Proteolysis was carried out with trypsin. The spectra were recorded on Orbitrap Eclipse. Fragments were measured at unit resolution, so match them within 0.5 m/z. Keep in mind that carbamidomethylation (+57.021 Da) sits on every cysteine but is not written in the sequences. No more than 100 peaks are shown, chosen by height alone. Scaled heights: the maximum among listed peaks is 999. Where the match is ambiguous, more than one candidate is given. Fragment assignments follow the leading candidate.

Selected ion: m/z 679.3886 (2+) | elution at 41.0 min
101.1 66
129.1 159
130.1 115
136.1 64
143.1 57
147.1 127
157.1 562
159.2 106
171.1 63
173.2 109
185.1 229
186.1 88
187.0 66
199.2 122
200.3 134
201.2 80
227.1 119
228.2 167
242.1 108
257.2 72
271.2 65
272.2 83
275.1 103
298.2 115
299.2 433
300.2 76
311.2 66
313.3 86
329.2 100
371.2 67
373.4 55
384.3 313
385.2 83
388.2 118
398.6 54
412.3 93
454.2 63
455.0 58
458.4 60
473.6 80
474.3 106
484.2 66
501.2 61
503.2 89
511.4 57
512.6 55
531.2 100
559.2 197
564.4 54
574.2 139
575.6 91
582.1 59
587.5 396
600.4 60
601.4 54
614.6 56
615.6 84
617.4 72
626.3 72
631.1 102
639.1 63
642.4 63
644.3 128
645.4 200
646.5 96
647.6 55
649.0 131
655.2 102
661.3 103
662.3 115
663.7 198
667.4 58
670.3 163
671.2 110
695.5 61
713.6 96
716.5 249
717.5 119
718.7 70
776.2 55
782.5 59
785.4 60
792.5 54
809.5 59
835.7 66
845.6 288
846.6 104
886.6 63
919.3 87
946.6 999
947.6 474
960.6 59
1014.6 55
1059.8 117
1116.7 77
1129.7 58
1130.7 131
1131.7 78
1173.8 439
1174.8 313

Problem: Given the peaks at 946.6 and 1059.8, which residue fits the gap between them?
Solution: The two peaks differ by 113.2; this matches leucine or isoleucine (L/I), residue mass 113.1.

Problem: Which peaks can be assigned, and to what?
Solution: 147.1 = y1, 275.1 = y2, 388.2 = y3, 503.2 = y4, 574.2 = y5, 645.4 = y6, 716.5 = y7, 845.6 = y8, 946.6 = y9, 1059.8 = y10, 1116.7 = y11, 559.2 = y11²⁺, 1173.8 = y12, 587.5 = y12²⁺, 185.1 = b2, 242.1 = b3, 299.2 = b4, 412.3 = b5, 642.4 = b7, 713.6 = b8, 129.1 = y1-H2O, 257.2 = y2-H2O, 695.5 = b8-H2O, 157.1 = a2, 271.2 = a4, 384.3 = a5, 670.3 = precursor-H2O²⁺, 646.5 = y6+i, 717.5 = y7+i, 846.6 = y8+i, 947.6 = y9+i, 1174.8 = y12+i

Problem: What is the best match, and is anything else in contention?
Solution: ALGGITEAAADIKK
Confidence: confident, 99%
Other possibilities: none close